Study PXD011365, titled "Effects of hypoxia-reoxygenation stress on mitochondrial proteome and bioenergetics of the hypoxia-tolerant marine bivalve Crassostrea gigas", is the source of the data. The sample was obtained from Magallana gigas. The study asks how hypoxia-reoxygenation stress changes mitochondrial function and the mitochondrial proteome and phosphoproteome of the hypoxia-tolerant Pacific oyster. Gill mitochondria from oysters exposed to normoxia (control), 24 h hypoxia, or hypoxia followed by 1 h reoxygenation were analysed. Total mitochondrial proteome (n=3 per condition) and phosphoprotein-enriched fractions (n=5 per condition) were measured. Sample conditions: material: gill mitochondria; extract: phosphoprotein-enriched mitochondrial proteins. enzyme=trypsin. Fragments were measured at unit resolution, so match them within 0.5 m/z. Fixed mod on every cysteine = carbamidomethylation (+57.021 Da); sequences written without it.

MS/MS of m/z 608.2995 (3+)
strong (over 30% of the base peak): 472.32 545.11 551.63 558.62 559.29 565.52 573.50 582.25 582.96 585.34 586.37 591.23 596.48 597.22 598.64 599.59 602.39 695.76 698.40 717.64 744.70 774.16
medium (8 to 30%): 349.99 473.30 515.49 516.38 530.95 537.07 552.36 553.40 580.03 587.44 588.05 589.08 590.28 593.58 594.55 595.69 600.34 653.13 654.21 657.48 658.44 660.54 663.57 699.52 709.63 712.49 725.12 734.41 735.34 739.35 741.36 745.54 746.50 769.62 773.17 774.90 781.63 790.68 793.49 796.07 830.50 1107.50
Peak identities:
472.32	y_3 +CHR
585.34	y_4 +I
698.40	y_5 +L
349.99	y_5++
589.08	y_9++
653.13	y_10++ +K
717.64	y_11++ +E
774.16	y_12++ +L
565.52	y_13+++ +F
602.39	precursor-H2O+++
473.30	y_3 isotope
586.37	y_4 isotope
699.52	y_5 isotope
Candidates:
1. EFLEKDESFLICHR, probability 99%
Elemental formula: C81H123N21O25S
Calculated monoisotopic mass: 1821.8720 Da
Share of listed intensity explained: 29%
Cleavages seen: 8 of 13
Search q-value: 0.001
Neutral mass: 1821.877 Da